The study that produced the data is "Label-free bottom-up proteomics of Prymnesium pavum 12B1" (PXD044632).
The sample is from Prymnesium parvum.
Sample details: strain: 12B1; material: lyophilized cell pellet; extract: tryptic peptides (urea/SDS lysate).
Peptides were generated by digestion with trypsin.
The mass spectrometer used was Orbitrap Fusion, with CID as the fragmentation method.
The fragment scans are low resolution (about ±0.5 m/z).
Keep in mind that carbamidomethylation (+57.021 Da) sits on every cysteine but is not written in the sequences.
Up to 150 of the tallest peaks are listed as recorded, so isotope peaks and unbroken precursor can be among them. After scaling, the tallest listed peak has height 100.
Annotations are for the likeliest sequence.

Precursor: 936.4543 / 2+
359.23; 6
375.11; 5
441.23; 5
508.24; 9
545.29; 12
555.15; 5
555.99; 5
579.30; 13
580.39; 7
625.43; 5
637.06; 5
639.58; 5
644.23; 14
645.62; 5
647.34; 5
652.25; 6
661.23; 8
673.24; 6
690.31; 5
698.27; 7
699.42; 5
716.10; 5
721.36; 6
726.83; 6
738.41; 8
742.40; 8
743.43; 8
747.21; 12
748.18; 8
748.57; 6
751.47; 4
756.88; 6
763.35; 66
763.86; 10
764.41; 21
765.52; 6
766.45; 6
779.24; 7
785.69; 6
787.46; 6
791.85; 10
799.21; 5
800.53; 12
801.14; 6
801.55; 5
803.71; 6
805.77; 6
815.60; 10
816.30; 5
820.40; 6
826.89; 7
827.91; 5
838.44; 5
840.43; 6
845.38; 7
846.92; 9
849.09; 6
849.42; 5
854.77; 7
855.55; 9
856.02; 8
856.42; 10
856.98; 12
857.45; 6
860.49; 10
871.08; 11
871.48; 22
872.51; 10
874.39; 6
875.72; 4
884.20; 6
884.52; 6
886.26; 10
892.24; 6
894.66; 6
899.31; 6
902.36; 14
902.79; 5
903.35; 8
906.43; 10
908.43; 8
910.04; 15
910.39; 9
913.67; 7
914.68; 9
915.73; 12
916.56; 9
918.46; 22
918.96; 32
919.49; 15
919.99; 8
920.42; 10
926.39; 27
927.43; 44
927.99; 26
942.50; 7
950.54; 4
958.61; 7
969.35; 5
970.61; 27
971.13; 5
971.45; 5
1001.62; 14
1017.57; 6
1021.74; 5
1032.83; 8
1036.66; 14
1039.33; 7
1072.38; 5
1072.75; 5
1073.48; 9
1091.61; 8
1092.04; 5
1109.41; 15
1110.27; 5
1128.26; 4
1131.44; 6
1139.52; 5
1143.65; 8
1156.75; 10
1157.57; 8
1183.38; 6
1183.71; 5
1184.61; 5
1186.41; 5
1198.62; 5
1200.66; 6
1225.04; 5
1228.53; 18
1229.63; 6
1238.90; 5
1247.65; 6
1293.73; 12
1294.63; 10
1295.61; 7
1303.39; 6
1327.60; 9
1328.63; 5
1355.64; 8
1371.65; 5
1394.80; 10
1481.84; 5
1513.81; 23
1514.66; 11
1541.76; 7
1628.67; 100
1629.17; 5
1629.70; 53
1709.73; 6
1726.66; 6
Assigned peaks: 359.23 is y3 +DPK, 545.29 is y5 +AD, 644.23 is y6 +V, 743.43 is y7 +V, 800.53 is y8 +G, 871.48 is y9 +A, 970.61 is y10 +V, 1156.75 is y11 +W, 1293.73 is y12 +H, 1394.80 is y13 +T, 1541.76 is y14 +F, 871.08 is y16++ +AQ, 579.30 is b5, 902.36 is b7 +HW, 1001.62 is b8 +V, 1228.53 is b11 +AGV, 1327.60 is b12 +V, 1513.81 is b14 +AD, 1628.67 is b15 +D, 884.52 is b7-H2O, 874.39 is a7, 927.43 is p-H2O++, 872.51 is y9 13C, 1157.57 is y11 13C, 1229.63 is b11 13C, 1294.63 is y12 13C, 1328.63 is b12 13C, 1514.66 is b14 13C
Peptide: MAQFTHWVAGVVADDPK, near certain, 99%
PTMs: none | Formula: C85H126N22O24S | Error: -5.1 ppm | Explained intensity: 30% | Cleavages seen: 13 of 16 | Protein's organism: Prymnesium parvum